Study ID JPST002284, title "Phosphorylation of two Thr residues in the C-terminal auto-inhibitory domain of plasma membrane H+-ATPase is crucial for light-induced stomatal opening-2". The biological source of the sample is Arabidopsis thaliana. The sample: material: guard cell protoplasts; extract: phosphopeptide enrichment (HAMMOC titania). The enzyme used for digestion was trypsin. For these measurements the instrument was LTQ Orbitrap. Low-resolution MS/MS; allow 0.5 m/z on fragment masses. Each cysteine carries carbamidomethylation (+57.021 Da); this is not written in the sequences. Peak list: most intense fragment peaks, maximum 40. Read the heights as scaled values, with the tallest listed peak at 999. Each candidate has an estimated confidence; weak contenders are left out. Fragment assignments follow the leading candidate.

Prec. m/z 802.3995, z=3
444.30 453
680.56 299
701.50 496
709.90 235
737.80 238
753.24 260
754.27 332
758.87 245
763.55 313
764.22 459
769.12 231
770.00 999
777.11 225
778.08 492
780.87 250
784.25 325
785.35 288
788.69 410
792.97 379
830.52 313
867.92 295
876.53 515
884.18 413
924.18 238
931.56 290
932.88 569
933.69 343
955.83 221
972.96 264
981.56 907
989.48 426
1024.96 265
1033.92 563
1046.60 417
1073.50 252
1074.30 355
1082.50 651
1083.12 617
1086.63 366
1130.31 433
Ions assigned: y4 (444.30); y6 (701.50); y7 (830.52); y8 (931.56); y9 (1046.60); y14^2 (792.97); y15^2 (876.53); y17^2 (989.48); y18^2 (1024.96); y19^2 (1082.50); b12^2 (680.56); b13^2 (737.80); b14^2 (788.69); b17^2 (981.56); b19^2 (1086.63); b20^2 (1130.31); y16-H2O^2 (924.18); y16^2 or b17-H3PO4^2 (932.88); precursor-H3PO4^3 (770.00)
Best hit: IQDAIIS(+79.97)PVDKVDTEEQPLSK
Conf.: 0.99
Close rivals: none found
Formula: C101H170N25O40P | Calculated monoisotopic mass: 2404.1775 Da | Error: -0.3 ppm | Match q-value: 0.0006 | Protein: GBF-interacting protein 1 (GIP1, Q8VZS6) | Position in protein: 155-175 | Species: Arabidopsis thaliana | Precursor neutral mass: 2404.177 Da | Residues whose order the peaks leave open: I1-Q2, P8-V12, E16-Q17, P18-L19